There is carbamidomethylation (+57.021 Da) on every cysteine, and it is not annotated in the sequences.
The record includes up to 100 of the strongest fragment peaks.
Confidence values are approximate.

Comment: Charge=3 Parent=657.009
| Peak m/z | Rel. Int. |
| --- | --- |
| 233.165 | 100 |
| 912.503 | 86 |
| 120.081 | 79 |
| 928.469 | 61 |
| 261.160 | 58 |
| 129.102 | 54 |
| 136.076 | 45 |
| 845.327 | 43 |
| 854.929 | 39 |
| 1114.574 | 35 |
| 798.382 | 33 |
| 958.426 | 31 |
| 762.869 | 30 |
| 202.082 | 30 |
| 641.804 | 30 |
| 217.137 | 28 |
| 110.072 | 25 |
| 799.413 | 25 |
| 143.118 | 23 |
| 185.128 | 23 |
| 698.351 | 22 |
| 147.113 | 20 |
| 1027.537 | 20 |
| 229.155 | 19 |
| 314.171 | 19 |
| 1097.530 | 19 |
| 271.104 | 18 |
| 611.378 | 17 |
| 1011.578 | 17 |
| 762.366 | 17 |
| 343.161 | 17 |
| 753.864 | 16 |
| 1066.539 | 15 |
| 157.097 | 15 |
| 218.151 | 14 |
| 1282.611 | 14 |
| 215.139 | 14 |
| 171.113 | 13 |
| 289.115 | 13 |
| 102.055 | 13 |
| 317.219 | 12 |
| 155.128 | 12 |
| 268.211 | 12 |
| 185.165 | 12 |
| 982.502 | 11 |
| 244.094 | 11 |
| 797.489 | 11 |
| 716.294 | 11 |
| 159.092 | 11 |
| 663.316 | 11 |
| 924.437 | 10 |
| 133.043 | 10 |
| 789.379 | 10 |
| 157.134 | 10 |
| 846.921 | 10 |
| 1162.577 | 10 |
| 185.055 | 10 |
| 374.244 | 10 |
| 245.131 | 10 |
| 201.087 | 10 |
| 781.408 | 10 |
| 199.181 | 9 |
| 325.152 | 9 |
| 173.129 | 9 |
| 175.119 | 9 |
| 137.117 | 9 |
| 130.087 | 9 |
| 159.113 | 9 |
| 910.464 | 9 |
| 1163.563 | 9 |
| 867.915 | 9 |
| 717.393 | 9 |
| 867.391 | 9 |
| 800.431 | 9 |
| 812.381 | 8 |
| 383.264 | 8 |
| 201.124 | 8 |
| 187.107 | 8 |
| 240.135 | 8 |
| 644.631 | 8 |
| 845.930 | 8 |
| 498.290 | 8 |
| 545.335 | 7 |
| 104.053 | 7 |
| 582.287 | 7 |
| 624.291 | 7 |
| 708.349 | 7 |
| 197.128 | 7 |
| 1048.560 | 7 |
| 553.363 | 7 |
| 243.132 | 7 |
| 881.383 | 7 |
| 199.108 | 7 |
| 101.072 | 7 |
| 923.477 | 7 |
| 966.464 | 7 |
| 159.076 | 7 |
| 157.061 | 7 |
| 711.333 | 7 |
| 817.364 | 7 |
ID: FIIAEIGQN(+0.98)HQGDLDVAK
Conf.: 85%
Competing matches: FIIAEIGQNHQ(+0.98)GDLDVAK (confidence 5%); FIIAEIGQ(+0.98)NHQGDLDVAK (confidence 5%)
Modified residues: deamidation on N9; Calculated mass: 1967.9953 Da; Intensity explained: 39%
Peak assignments under the best match: {"101.072": "imm Q", "102.055": "imm E", "110.072": "imm H", "120.081": "imm F", "129.102": "y(1)-H2O", "130.087": "y(1)-NH3", "147.113": "y(1)", "159.113": "y(3)^2", "201.124": "y(2)-NH3", "218.151": "y(2)", "233.165": "a(2)", "261.160": "b(2)", "314.171": "int. IAE", "317.219": "y(3)", "374.244": "b(3)", "545.335": "y(5)", "641.804": "y(12)^2", "698.351": "y(13)^2", "753.864": "y(14)-H2O^2", "762.869": "y(14)^2", "789.379": "y(15)-H2O^2", "798.382": "y(15)^2", "845.930": "y(16)-H2O^2", "854.929": "y(16)^2", "867.915": "b(16)-NH3^2", "982.502": "y(9)", "1097.530": "y(10)", "1282.611": "y(12)"}

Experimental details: Species of origin: Homo sapiens. Recorded for this sample: material: prostate tissue, FFPE radical prostatectomy; extract: whole cell protein extract, FASP digest; method: super-SILAC spike-in, SAX fractionation, Q Exactive. These are HCD spectra.